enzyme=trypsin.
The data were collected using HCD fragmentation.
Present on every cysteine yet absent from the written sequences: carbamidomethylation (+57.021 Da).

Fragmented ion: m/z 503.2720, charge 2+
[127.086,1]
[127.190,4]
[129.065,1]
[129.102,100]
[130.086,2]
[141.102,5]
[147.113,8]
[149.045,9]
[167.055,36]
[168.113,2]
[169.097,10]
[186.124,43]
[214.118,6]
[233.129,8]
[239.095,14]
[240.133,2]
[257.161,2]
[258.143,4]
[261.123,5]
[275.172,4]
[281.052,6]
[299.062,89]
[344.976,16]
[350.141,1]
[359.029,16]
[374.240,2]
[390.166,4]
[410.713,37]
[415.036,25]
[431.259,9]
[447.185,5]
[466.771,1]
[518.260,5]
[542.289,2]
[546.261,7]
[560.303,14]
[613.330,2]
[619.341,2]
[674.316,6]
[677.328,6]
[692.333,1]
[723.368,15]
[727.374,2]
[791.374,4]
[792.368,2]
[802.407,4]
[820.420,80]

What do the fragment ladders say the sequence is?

The precursor ion (m/z 503.2720, charge 2+) has a neutral mass of 1004.529 Da.

y series (read from the C-terminus; start 19.018, water plus a proton):
y1 147.113: +128.095 = K
y2 275.172: +128.059 = Q
y3 374.240: +99.068 = V
y4 431.259: +57.019 = G
y5 560.303: +129.044 = E
y6 723.368: +163.065 = Y
y7 820.420: +97.052 = P
From: last y ion; to: whole peptide (MH+); difference: 185.12 = a gap consistent with G + K

Combined: <gap 185.12>PYEGVQK. These steps give only the mass of each gap.

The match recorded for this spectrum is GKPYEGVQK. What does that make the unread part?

Gap 185.12 -> GK (185.116)
Whole peptide: calculated 1004.529 Da, measured 1004.529.

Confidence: 99%
Fragment ions: 129.102 is y1-H2O | 130.086 is y1-NH3 | 147.113 is y1 | 168.113 is b2-H2O | 169.097 is b2-NH3 | 186.124 is b2 | 257.161 is y2-H2O | 258.143 is y2-NH3 | 275.172 is y2 | 374.240 is y3 | 390.166 is int. PYE | 410.713 is y7++ | 431.259 is y4 | 447.185 is int. PYEG | 518.260 is int. KPYE | 542.289 is y5-H2O | 560.303 is y5 | 674.316 is int. PYEGVQ | 723.368 is y6 | 802.407 is y7-H2O | 820.420 is y7